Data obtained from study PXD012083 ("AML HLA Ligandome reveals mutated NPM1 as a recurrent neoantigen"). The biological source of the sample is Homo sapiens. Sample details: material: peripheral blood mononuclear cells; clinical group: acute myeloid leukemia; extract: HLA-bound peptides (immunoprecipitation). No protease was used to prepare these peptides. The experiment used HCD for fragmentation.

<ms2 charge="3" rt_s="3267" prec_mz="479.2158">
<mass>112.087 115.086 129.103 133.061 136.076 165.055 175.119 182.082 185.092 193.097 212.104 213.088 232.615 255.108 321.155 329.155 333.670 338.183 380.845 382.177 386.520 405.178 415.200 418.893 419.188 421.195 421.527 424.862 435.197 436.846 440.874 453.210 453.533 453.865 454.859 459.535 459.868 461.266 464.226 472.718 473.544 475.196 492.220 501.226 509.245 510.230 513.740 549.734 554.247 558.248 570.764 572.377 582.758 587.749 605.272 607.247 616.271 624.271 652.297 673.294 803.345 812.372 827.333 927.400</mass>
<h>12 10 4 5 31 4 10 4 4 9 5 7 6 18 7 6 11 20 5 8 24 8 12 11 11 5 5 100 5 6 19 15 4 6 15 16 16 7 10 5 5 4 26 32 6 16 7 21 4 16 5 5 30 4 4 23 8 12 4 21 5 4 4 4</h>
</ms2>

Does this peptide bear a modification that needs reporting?
No modification to report.

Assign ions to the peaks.
112.09 [Imm-R-NH3], 136.08 [Imm-Y], 182.08 [y1], 255.11 [b2-NH3], 321.16 [y2-NH3], 329.16 [b3], 338.18 [y2], 382.18 [b6²⁺], 415.20 [y6²⁺], 435.20 [y3-H2O], 440.87 [y10³⁺], 453.21 [y3], 464.23 [a4], 472.72 [y7²⁺], 473.54 [precursor-NH3³⁺], 475.20 [b4-NH3], 492.22 [b4], 549.73 [b9²⁺], 554.25 [y8²⁺], 582.76 [y9²⁺], 607.25 [b5], 616.27 [y4], 652.30 [y10-NH3²⁺], 673.29 [y5], 803.35 [b7-NH3], 812.37 [y6-NH3], 927.40 [y7-NH3]

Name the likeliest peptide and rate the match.
DRGYDRGYDRY
Confidence in the match: 99%
Runners-up: none in contention